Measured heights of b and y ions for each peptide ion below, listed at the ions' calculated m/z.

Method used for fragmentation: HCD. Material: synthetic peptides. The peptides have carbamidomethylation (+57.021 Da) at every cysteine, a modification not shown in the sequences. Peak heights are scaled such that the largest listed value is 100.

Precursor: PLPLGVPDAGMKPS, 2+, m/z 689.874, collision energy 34
203.103 = 58 y2
211.144 = 79 b2
308.197 = 7 b3
331.198 = 13 y3
478.302 = 9 b5
519.260 = 9 y5
584.805 = 10 y12 2+
590.297 = 22 y6
802.376 = 100 y8
901.445 = 10 y9
958.466 = 36 y10
1071.550 = 16 y11
1168.603 = 46 y12

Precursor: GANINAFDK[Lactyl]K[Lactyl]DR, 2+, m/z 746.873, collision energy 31
129.066 = 28 b2
175.119 = 46 y1
243.109 = 100 b3
290.146 = 15 y2
356.193 = 19 b4
470.236 = 5 b5
490.262 = 13 y3
541.273 = 6 b6
569.280 = 2 y8 2+
602.304 = 1 b10 2+
625.822 = 2 y9 2+
690.378 = 32 y4
805.405 = 41 y5
952.473 = 65 y6
1023.511 = 48 y7
1137.553 = 96 y8
1250.638 = 12 y9
1364.680 = 1 y10
1435.718 = 1 y11

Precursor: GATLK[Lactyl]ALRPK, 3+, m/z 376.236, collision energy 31
129.066 = 6 b2
147.113 = 100 y1
230.114 = 4 b3
244.166 = 5 y2
257.179 = 1 y4 2+
292.698 = 2 y5 2+
392.756 = 8 y6 2+
400.267 = 2 y3
442.272 = 1 b8 2+
449.298 = 7 y7 2+
499.821 = 8 y8 2+
513.351 = 3 y4
535.340 = 1 y9 2+
584.388 = 8 y5
784.504 = 7 y6
897.588 = 1 y7

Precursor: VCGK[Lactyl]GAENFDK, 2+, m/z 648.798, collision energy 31
147.113 = 23 y1
262.140 = 24 y2
317.128 = 59 b3
362.169 = 1 y6 2+
409.208 = 14 y3
444.698 = 1 b8 2+
490.738 = 11 y8 2+
517.244 = 1 b4
523.251 = 27 y4
574.265 = 8 b5
575.745 = 2 b10 2+
652.294 = 18 y5
723.331 = 14 y6
774.345 = 1 b7
780.352 = 94 y7
980.468 = 19 y8
1037.490 = 100 y9

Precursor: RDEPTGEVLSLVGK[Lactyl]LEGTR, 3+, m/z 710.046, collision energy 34
175.119 = 12 y1
272.135 = 1 b2
276.167 = 3 y2
328.654 = 1 b6 2+
333.188 = 25 y3
388.219 = 2 y6 2+
393.175 = 9 b7 2+
401.178 = 5 b3
416.730 = 1 y7 2+
442.709 = 8 b8 2+
462.231 = 19 y4
466.264 = 3 y8 2+
499.251 = 4 b9 2+
542.767 = 6 b10 2+
575.315 = 22 y5
599.278 = 6 b5
656.300 = 5 b6
775.431 = 14 y6
785.342 = 59 b7
832.452 = 100 y7
884.411 = 46 b8
931.521 = 54 y8
997.495 = 11 b9
1044.605 = 12 y9
1084.527 = 16 b10
1131.637 = 26 y10
1197.611 = 16 b11
1244.721 = 5 y11
1296.679 = 5 b12
1353.701 = 4 b13
1553.817 = 1 b14

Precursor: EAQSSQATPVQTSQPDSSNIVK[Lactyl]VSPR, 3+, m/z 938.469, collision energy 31
175.119 = 11 y1
201.087 = 4 b2
272.172 = 32 y2
329.146 = 5 b3
329.698 = 2 y5 2+
359.204 = 74 y3
379.232 = 1 y6 2+
416.178 = 4 b4
435.774 = 1 y7 2+
458.272 = 25 y4
503.210 = 4 b5
658.388 = 29 y5
685.867 = 17 y12 2+
702.305 = 19 b7
749.897 = 6 y13 2+
757.457 = 50 y6
803.353 = 23 b8
870.541 = 13 y7
900.406 = 3 b9
907.966 = 1 y16 2+
984.584 = 11 y8
999.474 = 5 b10
1006.026 = 13 y18 2+
1071.616 = 5 y9
1127.533 = 3 b11
1158.648 = 30 y10
1228.580 = 1 b12
1273.675 = 6 y11
1315.612 = 2 b13
1370.727 = 100 y12
1443.671 = 2 b14
1585.818 = 1 y14
1686.866 = 1 y15

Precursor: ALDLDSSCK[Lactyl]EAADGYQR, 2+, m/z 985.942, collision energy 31
175.119 = 100 y1
185.128 = 22 b2
300.155 = 79 b3
303.178 = 13 y2
413.239 = 7 b4
466.241 = 6 y3
523.262 = 72 y4
528.266 = 8 b5
555.265 = 8 y9 2+
638.289 = 32 y5
702.330 = 2 b7
709.326 = 18 y6
780.363 = 37 y7
909.406 = 14 y8
1062.477 = 1 b9
1109.522 = 13 y9
1671.728 = 2 y14